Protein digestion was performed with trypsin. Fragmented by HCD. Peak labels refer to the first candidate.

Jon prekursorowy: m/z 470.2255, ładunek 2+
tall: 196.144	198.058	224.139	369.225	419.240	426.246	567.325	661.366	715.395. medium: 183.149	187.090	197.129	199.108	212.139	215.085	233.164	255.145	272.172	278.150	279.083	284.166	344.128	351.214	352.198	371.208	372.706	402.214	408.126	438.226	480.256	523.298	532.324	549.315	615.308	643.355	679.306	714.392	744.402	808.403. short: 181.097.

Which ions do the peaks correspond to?
215.09 b2-CH4SO, 279.08 b2, 344.13 b3-CH4SO, 402.21 y3-NH3, 408.13 b3, 419.24 y3, 438.23 prec-CH4SO²⁺, 532.32 y4, 643.36 y5-H2O, 661.37 y5, 744.40 y6-CH4SO, 808.40 y6

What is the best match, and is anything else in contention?
MM[Oxidation]EIPFR
Chance of being right: 0.90
Competing matches: M[Oxidation]MEIPFR, probability 0.10
Positional isomers that this scan does not fully resolve.